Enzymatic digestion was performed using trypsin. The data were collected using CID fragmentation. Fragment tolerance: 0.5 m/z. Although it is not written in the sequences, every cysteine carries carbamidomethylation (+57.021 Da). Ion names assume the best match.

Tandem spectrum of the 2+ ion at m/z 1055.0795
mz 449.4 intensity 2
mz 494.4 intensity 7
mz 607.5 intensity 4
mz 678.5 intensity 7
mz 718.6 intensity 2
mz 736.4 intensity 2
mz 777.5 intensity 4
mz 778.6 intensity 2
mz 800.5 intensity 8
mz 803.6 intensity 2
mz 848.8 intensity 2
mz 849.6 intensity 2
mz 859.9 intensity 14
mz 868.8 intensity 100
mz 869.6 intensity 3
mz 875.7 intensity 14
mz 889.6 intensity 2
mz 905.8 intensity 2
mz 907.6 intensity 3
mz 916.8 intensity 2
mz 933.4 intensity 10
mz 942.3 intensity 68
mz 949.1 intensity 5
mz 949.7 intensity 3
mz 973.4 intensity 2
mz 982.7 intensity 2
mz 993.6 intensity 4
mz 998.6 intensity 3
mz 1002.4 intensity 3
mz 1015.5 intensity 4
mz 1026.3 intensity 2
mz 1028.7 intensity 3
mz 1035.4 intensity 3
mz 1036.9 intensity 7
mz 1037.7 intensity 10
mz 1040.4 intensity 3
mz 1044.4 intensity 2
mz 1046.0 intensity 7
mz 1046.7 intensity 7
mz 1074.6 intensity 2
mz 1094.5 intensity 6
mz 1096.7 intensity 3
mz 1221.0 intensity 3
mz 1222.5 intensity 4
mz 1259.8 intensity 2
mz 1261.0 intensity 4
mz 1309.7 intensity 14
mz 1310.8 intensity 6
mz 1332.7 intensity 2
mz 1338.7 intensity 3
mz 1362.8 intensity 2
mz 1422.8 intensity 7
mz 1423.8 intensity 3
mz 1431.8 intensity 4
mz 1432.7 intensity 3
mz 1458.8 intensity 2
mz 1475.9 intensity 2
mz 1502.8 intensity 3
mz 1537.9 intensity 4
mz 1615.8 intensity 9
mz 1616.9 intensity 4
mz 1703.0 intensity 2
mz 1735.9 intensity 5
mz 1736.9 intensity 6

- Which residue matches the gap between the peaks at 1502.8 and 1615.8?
  The observed gap, 113.0, agrees with the residue mass of leucine or isoleucine (L/I), 113.1.

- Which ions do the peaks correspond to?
  494.4 -> y4+ | 607.5 -> y5+ | 678.5 -> y6+ | 777.5 -> y7+ | 778.6 -> y7+ M+1 | 800.5 -> b7+ | 859.9 -> y16-H2O++ or y16-NH3++ | 868.8 -> y16++ | 889.6 -> y8-NH3+ | 933.4 -> y17-H2O++ or y17-NH3++ | 942.3 -> y17++ | 993.6 -> y9+ | 1015.5 -> b9+ | 1309.7 -> y12+ | 1310.8 -> y12+ M+1 | 1332.7 -> b12+ | 1422.8 -> y13+ | 1423.8 -> y13+ M+1 | 1431.8 -> b13+ | 1432.7 -> b13+ M+1 | 1502.8 -> b14+ | 1537.9 -> y14+ | 1615.8 -> b15+ | 1616.9 -> b15+ M+1 | 1703.0 -> b16+ | 1735.9 -> y16+ | 1736.9 -> y16+ M+1

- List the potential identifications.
  ILFPTDLSQTSEVALSFLK 99%

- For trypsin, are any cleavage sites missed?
  It has none.

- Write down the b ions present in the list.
  b7, b9, b12, b13, b14, b15 and b16.

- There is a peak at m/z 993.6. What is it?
  Peak at m/z 993.6, assigned y9+: the last 9 residues (SEVALSFLK), charge 1+.

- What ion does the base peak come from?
  The signal at m/z 868.8 is annotated y16++: the last 16 residues (PTDLSQTSEVALSFLK), charge 2+.